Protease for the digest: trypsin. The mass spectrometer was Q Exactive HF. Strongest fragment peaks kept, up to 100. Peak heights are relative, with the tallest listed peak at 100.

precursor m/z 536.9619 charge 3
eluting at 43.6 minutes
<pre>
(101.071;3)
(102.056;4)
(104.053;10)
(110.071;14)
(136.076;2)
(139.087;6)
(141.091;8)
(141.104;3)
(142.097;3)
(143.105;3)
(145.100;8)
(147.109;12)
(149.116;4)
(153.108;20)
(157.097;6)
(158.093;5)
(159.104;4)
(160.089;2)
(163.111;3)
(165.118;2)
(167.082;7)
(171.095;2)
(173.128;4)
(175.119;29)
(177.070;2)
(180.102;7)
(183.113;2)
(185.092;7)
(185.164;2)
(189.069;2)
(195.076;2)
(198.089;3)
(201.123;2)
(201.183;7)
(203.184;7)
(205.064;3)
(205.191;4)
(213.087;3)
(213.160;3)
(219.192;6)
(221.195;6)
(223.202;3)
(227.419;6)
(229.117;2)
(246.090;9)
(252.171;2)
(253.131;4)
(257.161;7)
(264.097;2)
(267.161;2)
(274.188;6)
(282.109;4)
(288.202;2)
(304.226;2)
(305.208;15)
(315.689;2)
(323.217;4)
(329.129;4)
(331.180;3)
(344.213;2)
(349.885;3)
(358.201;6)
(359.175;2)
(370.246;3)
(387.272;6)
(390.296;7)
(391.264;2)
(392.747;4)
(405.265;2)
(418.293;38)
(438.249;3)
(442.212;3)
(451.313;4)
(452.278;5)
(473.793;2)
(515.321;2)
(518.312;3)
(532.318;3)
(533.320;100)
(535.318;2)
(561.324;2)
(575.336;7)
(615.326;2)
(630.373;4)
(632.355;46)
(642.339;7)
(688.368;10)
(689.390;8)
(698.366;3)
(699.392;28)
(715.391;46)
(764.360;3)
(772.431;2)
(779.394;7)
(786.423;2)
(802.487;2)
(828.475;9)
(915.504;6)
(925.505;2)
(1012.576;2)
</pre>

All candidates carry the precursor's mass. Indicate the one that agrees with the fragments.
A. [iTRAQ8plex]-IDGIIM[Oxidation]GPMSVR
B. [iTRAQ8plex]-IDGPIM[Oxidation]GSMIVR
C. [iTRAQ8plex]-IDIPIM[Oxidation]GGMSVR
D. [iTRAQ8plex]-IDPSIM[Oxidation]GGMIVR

The answer is D.

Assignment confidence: 0.99
Labelled peaks:
104.053	imm M
157.097	internal PS-CO
158.093	y1-NH3
167.082	internal PS-H2O
173.128	internal SI-CO
175.119	y1
177.070	internal M[Oxidation]G-CO
183.113	internal SI-H2O
185.092	internal PS
185.164	internal IV-CO
189.069	internal GM
201.123	internal SI
205.064	internal M[Oxidation]G
213.087	internal DP
213.160	internal IV
246.090	internal GGM
257.161	y2-NH3
274.188	y2
359.175	internal GGMI
370.246	y3-NH3
387.272	y3
390.296	a1
418.293	b1
515.321	b2-H2O
518.312	y4
533.320	b2
575.336	y5
615.326	y6-NH3
630.373	b3
632.355	y6
699.392	b4-H2O
715.391	y7-CH4SO
779.394	y7
828.475	y8-CH4SO
915.504	y9-CH4SO